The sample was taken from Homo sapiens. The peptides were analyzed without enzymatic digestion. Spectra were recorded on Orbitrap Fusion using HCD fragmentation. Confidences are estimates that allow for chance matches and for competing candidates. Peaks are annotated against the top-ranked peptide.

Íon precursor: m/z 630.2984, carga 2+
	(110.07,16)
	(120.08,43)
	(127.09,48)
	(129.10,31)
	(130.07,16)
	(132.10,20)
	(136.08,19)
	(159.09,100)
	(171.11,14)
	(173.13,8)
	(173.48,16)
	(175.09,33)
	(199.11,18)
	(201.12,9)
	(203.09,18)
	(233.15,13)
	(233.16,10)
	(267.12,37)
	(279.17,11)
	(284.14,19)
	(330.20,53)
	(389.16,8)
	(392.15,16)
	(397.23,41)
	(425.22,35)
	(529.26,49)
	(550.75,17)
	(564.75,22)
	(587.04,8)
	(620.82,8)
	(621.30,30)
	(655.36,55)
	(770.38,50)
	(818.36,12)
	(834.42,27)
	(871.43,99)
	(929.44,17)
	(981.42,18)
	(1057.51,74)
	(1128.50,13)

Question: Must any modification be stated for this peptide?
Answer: Modifications to report: none.

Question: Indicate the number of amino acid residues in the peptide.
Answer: Number of residues: 10.

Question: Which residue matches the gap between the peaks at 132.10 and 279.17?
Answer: For a gap of 147.07, the match is phenylalanine (F), with residue mass 147.07.

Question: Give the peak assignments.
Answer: 120.08 imm. F, 132.10 y1+, 136.08 imm. Y, 159.09 imm. W, 175.09 a2+, 203.09 b2+, 279.17 y2+, 389.16 b3+, 529.26 y8++, 564.75 b9++, 621.30 precursor-H2O++, 655.36 y5+, 770.38 y6+, 818.36 b7+, 871.43 y7+, 981.42 b8+, 1057.51 y8+, 1128.50 b9+

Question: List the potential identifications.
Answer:
1. AMWTDGRYFL [very high, 99%]

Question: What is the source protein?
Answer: Xaa-Pro aminopeptidase 1 (XPNPEP1, Q9NQW7), residues 71 to 80.